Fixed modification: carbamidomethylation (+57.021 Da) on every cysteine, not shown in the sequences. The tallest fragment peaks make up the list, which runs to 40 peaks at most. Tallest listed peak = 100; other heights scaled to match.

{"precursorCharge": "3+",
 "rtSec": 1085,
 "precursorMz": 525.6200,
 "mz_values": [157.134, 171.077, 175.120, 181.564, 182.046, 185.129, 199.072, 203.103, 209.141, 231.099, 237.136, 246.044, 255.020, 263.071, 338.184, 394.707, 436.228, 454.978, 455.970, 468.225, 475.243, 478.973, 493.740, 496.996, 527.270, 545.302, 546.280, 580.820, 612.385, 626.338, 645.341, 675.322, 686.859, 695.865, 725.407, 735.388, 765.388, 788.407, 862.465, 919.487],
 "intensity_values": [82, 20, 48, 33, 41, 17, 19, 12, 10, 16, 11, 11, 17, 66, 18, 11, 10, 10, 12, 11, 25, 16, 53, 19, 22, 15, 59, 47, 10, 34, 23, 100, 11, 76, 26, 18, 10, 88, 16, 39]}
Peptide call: AITEAK[Acetyl]GHVVSQHR
Confidence: 99%
Mods: acetylation on K6
Elemental formula: C67H111N23O21
Precursor error: +3.6 ppm
Intensity explained: 39%
Bonds covered: 10 of 13
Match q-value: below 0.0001
Source protein: 5-oxoprolinase (OXP1, P28273)
Protein positions: 476-489
Species: Saccharomyces cerevisiae
Precursor neutral mass: 1573.838 Da
Stretches of unproven order: A1-I2, S11-H13
Ions assigned:
| m/z | ion |
|---|---|
| 157.134 | a2 |
| 175.120 | y1 |
| 185.129 | b2 |
| 527.270 | y4 |
| 545.302 | y9^2 |
| 580.820 | y10^2 |
| 626.338 | y5 |
| 645.341 | y11^2 |
| 686.859 | y12-H2O^2 |
| 695.865 | y12^2 |
| 725.407 | y6 |
| 862.465 | y7 |
| 919.487 | y8 |
Further peaks fit a co-eluting peptide: DM[Oxidation]IEAHYR (2+), giving b2 263.071, y2 338.184, y3 475.243, y4 546.280, y5 675.322, y6 788.407

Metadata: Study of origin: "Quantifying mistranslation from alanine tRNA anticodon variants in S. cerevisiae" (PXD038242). This sample is of Saccharomyces cerevisiae origin. Experimental condition: material: cells; medium: medium lacking leucine and uracil. Digest: trypsin. The fragmentation method was HCD, and the measurements were made on Orbitrap Eclipse.